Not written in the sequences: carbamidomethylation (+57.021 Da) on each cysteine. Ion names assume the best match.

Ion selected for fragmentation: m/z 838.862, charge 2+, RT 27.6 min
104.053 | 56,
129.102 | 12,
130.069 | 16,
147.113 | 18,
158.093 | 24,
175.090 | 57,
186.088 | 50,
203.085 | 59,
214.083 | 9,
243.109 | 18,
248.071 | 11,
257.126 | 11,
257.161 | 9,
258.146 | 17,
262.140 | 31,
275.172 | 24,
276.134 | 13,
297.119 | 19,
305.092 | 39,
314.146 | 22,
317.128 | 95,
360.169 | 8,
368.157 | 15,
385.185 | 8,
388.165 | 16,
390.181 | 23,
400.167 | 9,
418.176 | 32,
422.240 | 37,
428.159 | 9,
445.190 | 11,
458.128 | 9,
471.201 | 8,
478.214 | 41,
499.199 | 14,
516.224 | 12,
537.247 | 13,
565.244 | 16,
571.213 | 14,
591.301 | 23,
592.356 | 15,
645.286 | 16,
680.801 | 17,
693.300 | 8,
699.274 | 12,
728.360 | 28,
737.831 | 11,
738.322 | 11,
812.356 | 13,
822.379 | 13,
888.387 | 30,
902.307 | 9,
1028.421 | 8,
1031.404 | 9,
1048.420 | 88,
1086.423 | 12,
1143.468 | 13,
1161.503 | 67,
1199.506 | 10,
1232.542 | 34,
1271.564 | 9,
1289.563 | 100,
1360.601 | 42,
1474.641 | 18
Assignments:
| m/z | ion |
|---|---|
| 147.113 | y1 |
| 262.140 | y2 |
| 478.214 | y4 |
| 591.301 | y5 |
| 728.360 | y6 |
| 888.387 | y7 |
| 1048.420 | y8 |
| 1161.503 | y9 |
| 1232.542 | y10 |
| 1289.563 | y11 |
| 645.286 | y11^2 |
| 1360.601 | y12 |
| 680.801 | y12^2 |
| 1474.641 | y13 |
| 737.831 | y13^2 |
| 203.085 | b2 |
| 317.128 | b3 |
| 388.165 | b4 |
| 445.190 | b5 |
| 516.224 | b6 |
| 1086.423 | b10 |
| 1199.506 | b11 |
| 129.102 | y1-H2O |
| 428.159 | b5-NH3 |
| 499.199 | b6-NH3 |
| 175.090 | a2 |
| 360.169 | a4 |
| 158.093 | internal AN-CO |
| 186.088 | internal AN |
| 243.109 | internal NAG |
| 257.126 | internal ANA |
| 314.146 | internal ANAG |
| 458.128 | internal CCH |
| 571.213 | internal ICCH |
| 104.053 | imm(M) |
Leading candidate: MANAGAICCHLSEDK
Probability: 99%
Modifications: only the fixed ones
Backbone bonds with an ion: 12 of 14
Measured neutral mass: 1675.709 Da

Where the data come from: The digestion used trypsin. The instrument used was LTQ Orbitrap Elite.